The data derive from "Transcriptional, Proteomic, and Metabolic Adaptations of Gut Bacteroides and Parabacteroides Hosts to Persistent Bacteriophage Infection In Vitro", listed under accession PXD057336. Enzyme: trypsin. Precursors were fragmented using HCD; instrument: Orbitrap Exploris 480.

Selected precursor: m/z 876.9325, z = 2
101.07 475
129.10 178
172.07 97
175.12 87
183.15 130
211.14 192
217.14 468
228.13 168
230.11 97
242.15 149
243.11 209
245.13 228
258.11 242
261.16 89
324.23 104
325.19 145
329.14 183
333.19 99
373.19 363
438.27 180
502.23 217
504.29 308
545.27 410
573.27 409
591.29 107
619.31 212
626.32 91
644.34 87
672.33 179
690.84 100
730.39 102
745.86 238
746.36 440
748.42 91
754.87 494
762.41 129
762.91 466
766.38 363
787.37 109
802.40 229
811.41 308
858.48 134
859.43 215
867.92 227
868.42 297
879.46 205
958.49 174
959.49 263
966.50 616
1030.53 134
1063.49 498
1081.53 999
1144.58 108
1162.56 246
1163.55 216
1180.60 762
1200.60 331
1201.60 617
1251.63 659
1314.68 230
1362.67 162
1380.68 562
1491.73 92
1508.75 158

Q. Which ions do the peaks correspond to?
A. 504.29 y_4 | 619.31 y_5 | 766.38 y_6 | 966.50 y_8 | 1081.53 y_9 | 1180.60 y_10 | 1251.63 y_11 | 626.32 y_11^2 | 1380.68 y_12 | 690.84 y_12^2 | 1508.75 y_13 | 754.87 y_13^2 | 811.41 y_14^2 | 245.13 b_2 | 373.19 b_3 | 502.23 b_4 | 573.27 b_5 | 672.33 b_6 | 787.37 b_7 | 129.10 y_1-H2O | 1362.67 y_12-H2O | 745.86 y_13-H2O^2 | 746.36 y_13-NH3^2 | 802.40 y_14-H2O^2 | 217.14 a_2 | 644.34 a_6 | 867.92 parent-H2O^2 | 868.42 parent-NH3^2 | 230.11 int. QE-CO | 242.15 int. LQ | 258.11 int. QE | 261.16 int. LF | 329.14 int. QEA | 101.07 imm Q

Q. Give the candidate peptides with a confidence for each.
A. MLQEAVDSLFDNSRK (very strong, 99%)

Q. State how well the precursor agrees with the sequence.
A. From the calculated m/z, 876.9329, an error of -0.4 ppm follows.